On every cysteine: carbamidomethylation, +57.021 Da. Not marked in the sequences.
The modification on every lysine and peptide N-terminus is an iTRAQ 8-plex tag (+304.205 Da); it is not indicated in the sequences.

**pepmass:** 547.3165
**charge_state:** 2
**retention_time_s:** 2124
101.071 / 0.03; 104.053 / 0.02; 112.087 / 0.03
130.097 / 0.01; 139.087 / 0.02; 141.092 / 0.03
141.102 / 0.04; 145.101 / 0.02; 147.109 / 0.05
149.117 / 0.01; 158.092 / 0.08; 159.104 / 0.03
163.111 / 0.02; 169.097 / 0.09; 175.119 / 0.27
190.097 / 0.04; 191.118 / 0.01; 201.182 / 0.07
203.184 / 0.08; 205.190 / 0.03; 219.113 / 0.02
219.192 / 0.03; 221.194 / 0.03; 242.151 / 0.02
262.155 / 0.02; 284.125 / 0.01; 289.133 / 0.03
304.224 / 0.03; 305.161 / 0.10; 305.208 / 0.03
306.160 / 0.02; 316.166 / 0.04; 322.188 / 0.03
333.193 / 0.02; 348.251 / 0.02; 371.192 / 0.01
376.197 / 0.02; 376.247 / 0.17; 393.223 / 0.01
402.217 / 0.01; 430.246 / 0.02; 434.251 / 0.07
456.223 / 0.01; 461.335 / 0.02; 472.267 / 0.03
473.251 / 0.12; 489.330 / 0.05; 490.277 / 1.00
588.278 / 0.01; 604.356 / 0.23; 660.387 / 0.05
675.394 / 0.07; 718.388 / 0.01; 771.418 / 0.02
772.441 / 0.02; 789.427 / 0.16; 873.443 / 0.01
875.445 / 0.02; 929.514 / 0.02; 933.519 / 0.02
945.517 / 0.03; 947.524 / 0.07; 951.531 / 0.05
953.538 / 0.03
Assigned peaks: 175.119 is y1 | 322.188 is y2 | 393.223 is y3 | 490.277 is y4 | 718.388 is y6 | 376.247 is b1 | 489.330 is b2 | 604.356 is b3 | 772.441 is b5 | 158.092 is y1-NH3 | 305.161 is y2-NH3 | 376.197 is y3-NH3 | 472.267 is y4-H2O | 473.251 is y4-NH3 | 588.278 is y5-NH3 | 348.251 is a1 | 461.335 is a2 | 141.102 is internal-PA-CO | 169.097 is internal-PA | 191.118 is internal-AF-CO | 219.113 is internal-AF | 284.125 is internal-DPA | 316.166 is internal-PAF | 112.087 is imm(R-NH3)
Best hit: ALDPAFR
Posterior probability: 99%
Error: -4.6 ppm; Explained intensity: 64%; Bonds covered: 6 of 6; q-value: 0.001; Observed mass: 1092.618 Da; Residues the ladder does not order: none

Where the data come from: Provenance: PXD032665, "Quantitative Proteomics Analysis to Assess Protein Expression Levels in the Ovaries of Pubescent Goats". The biological source of the sample is Capra hircus. Sample details: strain: Anhui white goat; material: ovary; itraq mix: prepubertal and pubertal ovaries. The protease here was trypsin. Tandem mass spectra were obtained on Q Exactive HF.